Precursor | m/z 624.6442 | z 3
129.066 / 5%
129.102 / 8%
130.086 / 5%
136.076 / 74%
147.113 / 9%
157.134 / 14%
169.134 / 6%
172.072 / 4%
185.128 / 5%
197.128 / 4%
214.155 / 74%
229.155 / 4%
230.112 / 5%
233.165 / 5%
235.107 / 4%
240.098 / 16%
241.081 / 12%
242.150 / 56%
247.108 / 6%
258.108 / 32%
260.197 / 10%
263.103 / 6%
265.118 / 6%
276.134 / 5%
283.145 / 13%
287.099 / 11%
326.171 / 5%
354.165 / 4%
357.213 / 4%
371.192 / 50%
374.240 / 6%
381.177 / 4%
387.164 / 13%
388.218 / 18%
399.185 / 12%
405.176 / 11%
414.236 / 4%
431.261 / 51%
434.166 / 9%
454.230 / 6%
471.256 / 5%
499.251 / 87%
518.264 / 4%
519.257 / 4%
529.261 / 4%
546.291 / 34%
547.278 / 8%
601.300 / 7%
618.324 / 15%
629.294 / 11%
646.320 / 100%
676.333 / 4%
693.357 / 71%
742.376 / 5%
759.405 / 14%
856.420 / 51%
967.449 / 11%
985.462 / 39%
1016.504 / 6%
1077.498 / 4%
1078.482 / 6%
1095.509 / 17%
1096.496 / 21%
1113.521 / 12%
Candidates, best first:
* [Carbamidomethyl]-ALEQFLQEYFDGNLK: highly likely
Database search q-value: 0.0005
Source protein: Protein disulfide-isomerase A3 (Pdia3, P27773)
Organism: Mus musculus
Observed mass: 1870.911 Da
Interpreted peaks:
129.07 → b1+
129.10 → y1-H2O+
130.09 → y1-NH3+
136.08 → imm. Y
147.11 → y1+
172.07 → int(GN)
214.16 → a2+
230.11 → int(EQ-CO)
235.11 → int(FD-CO)
240.10 → int(EQ-H2O)
242.15 → b2+
258.11 → int(EQ)
260.20 → y2+
263.10 → int(FD)
276.13 → int(QF)
287.10 → int(DGN)
357.21 → y3-NH3+
371.19 → b3+
374.24 → y3+
387.16 → int(EQF-H2O)
405.18 → int(EQF)
414.24 → y4-NH3+
431.26 → y4+
434.17 → int(FDGN)
471.26 → a4+
499.25 → b4+
518.26 → int(LEQF)
529.26 → y5-NH3+
546.29 → y5+
618.32 → a5+
629.29 → b5-NH3+
646.32 → b5+
676.33 → y6-NH3+
693.36 → y6+
742.38 → b6-NH3+
759.41 → b6+
856.42 → y7+
967.45 → y8-H2O+
985.46 → y8+
1016.50 → b8+
1095.51 → y9-H2O+
1096.50 → y9-NH3+
1113.52 → y9+

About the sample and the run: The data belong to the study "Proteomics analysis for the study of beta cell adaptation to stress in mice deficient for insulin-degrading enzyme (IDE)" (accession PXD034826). Sample origin: Mus musculus. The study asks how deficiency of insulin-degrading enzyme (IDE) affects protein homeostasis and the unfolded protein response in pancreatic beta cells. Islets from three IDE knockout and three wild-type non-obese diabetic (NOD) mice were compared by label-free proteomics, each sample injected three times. Protein digestion was performed with trypsin. Mass spectrometer: timsTOF. Peaks come from MaxQuant's processed lists, in which most multiply charged fragments are given as 1+.